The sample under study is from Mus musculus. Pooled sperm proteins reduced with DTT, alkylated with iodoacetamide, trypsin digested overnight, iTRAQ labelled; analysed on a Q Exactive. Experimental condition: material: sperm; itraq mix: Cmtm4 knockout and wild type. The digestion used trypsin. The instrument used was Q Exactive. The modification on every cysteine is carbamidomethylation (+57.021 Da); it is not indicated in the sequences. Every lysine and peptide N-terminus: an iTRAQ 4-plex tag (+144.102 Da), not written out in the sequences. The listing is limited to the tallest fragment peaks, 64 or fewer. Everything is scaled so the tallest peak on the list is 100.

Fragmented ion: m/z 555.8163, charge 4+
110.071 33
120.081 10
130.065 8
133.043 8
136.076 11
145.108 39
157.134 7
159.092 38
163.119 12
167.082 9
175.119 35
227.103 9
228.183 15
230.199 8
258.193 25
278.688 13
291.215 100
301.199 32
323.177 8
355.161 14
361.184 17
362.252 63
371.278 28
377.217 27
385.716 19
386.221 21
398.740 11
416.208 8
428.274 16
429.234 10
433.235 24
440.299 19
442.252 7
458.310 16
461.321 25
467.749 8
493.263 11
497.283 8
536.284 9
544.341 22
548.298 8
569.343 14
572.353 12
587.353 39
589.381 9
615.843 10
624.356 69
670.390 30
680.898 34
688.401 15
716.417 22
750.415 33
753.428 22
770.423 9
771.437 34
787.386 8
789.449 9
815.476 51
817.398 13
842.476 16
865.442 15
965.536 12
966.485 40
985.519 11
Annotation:
291.22 y1
362.25 y2
461.32 y3
589.38 y4
815.48 y6
544.34 y7++
624.36 y8++
680.90 y9++
716.42 y10++
258.19 b1
371.28 b2
458.31 b3
587.35 b4
688.40 b5
789.45 b6
965.54 b15++
572.35 y4-NH3
615.84 y8-NH3++
440.30 b3-H2O
569.34 b4-H2O
670.39 b5-H2O
771.44 b6-H2O
842.48 b7-H2O
230.20 a1
227.10 int. PE
355.16 int. PEQ
433.24 int. CK
133.04 imm C(cam)
145.11 intact tag
Best candidate: LISETTAICKPEQVAK
Confidence: very likely
Modifications: only the fixed ones; Precursor error: -9.0 ppm; Share of listed intensity explained: 58%; Cleavages seen: 14 of 15; From protein: 3-ketodihydrosphingosine reductase (Kdsr, Q6GV12); Protein positions: 237-252; Species: Mus musculus